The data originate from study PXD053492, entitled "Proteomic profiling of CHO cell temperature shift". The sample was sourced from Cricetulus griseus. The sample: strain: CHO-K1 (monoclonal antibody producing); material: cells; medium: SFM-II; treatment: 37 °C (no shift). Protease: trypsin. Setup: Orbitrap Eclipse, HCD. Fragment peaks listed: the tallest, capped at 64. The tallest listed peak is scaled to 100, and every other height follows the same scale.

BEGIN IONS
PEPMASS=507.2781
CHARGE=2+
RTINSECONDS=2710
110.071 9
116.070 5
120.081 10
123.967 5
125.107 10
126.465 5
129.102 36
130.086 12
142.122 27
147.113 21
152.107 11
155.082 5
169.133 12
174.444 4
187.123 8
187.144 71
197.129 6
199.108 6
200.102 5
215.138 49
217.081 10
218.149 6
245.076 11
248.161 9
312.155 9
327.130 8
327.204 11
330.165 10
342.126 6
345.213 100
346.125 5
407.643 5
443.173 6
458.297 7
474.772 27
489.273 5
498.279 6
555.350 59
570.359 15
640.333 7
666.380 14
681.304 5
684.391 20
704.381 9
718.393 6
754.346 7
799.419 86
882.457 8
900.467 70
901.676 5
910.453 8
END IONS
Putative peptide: LTDEPLPTK
How sure: 0.99
Chemical formula: C45H76N10O16
Error: -2.4 ppm
Intensity explained: 72%
Protein match: Ras-related protein Rab (Rab32, G3I7B3)
Location: 209-217
Peak identities: y3 at 345.21 | y7 at 799.42 | a2 at 187.14 | y8 at 900.47 | y5 at 555.35 | b2 at 215.14 | y1-H2O at 129.10 | y1 at 147.11 | y6 at 684.39 | y6-H2O at 666.38 | y1-NH3 at 130.09 | DE internal at 245.08 | y3-H2O at 327.20 | TD internal at 217.08 | b3 at 330.17 | y2 at 248.16 | b3-H2O at 312.16 | y8-H2O at 882.46 | y4 at 458.30 | PT internal at 199.11 | TDEP internal at 443.17 | b2-H2O at 197.13 | TDE internal at 346.13